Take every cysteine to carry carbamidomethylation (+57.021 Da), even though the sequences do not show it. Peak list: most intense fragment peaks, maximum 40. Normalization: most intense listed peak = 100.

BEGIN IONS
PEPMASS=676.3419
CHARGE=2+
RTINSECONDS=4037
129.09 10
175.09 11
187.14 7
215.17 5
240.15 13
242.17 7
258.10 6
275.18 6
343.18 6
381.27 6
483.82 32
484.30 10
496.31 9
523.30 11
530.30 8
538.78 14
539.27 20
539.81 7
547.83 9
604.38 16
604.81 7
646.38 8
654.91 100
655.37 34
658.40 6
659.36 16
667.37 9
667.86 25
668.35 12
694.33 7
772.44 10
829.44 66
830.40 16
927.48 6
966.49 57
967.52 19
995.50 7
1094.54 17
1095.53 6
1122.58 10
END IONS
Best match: (+43.01)-TLQHGLYYASR
Reliability: 80%
Other candidates: none in contention
Observed mass: 1350.669 Da
Matched peaks: y(1) (175.09), y(4) (496.31), y(5) (659.36), y(6) (772.44), y(7) (829.44), y(8) (966.49), y(8)^2 (483.82), y(9) (1094.54), y(9)^2 (547.83), y(10)^2 (604.38), b(2) (258.10), b(4) (523.30), y(9)-18^2 (538.78), b(2)-18 (240.15), p-18^2 (667.37), y(7)+i (830.40), y(8)+i (967.52), y(9)+i (1095.53)

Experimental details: Source organism: Homo sapiens. The protease here was trypsin. The mass spectrometer used was Orbitrap Fusion Lumos, with HCD as the fragmentation method. The fragment scans are low resolution (about ±0.5 m/z).